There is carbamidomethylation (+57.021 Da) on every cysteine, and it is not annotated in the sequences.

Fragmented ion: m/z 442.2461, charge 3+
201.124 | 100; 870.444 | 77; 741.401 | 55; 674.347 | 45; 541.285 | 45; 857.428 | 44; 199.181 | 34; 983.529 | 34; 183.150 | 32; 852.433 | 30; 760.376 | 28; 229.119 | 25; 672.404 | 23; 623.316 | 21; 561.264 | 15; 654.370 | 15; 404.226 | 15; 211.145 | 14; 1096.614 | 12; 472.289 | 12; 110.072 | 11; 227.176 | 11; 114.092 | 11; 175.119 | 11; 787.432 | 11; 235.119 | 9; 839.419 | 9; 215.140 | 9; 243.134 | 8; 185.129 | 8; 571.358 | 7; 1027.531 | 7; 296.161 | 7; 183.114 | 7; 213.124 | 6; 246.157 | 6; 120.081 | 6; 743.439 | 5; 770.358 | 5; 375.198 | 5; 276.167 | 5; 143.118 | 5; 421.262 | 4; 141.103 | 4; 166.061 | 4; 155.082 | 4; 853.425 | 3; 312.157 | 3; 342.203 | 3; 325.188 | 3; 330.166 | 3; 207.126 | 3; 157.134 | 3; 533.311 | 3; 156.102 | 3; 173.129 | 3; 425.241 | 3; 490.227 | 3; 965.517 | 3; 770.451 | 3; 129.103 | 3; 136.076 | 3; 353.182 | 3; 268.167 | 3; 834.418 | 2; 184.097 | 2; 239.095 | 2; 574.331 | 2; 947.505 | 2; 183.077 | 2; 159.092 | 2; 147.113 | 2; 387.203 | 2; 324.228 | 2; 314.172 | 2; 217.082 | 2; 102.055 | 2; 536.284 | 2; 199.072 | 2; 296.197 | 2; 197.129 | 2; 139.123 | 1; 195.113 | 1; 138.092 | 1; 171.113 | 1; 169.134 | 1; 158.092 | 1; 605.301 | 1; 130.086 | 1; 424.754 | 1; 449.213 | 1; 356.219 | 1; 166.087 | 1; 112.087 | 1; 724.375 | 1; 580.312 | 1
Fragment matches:
102.055 Imm-E
110.072 Imm-H
112.087 Imm-R-17
158.092 y1-17
175.119 y1
199.072 internal ES-18
199.181 internal LL-28
201.124 a2
215.140 internal IE-28
217.082 internal ES
227.176 internal LL
229.119 b2
243.134 internal IE
276.167 y2
312.157 internal IES-18
330.166 internal IES
342.203 b3
356.219 internal LIE
387.203 y3-17
404.226 y3
541.285 y4
654.370 y5
724.375 y6-17
741.401 y6
852.433 y7-18
853.425 y7-17
870.444 y7
965.517 y8-18
983.529 y8
1096.614 y9
Proposed peptides: {"DLLIESLHQTR": "confident, 99%"}
Calculated monoisotopic mass: 1323.7147 Da | Cleavages seen: 9 of 10 | Source protein: SEC-C domain-containing protein (HWQ14_16325, A0A7H8UI14) | Taxon: Enterobacter cloacae | Neutral mass: 1323.716 Da

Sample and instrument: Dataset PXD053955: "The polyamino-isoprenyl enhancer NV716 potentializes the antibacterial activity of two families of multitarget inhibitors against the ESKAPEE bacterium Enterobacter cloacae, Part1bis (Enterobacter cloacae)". The specimen is from Enterobacter cloacae. Sample conditions: strain: ATCC 23355; material: cell lysate; extract: streptavidin enrichment of click-labelled proteins. enzyme=trypsin. Mass spectrometer: Q Exactive Plus. Charge deconvolution was applied to those fragments whose charge was readable.